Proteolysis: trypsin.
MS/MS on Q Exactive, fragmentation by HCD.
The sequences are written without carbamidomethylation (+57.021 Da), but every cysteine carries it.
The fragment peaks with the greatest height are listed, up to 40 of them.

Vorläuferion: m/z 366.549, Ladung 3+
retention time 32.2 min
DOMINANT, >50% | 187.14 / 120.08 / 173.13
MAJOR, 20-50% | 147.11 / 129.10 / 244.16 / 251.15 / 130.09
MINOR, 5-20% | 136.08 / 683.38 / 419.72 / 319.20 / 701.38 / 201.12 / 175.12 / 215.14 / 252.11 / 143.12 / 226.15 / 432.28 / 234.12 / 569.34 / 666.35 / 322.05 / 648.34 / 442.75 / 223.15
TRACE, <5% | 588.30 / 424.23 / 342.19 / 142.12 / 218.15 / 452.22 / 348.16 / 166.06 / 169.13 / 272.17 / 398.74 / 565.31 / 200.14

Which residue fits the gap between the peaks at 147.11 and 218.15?
The residue matching the gap of 71.04 is alanine (A), residue mass 71.04.

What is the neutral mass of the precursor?
A neutral mass of 1096.625 Da follows from (m/z − 1.00728) × 3.

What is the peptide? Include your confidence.
1. TLSLNHLTAK (99%)

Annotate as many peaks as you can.
147.11,y1
218.15,y2
319.20,y3
432.28,y4
569.34,y5
683.38,y6
342.19,y6++
398.74,y7++
215.14,b2
666.35,b6
129.10,y1-H2O
130.09,y1-NH3
200.14,y2-H2O
201.12,y2-NH3
648.34,b6-H2O
187.14,a2
223.15,internal-HL-CO
251.15,internal-HL
252.11,internal-NH
452.22,internal-SLNH

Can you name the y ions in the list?
y1, y2, y3, y4, y5, y6 and y7.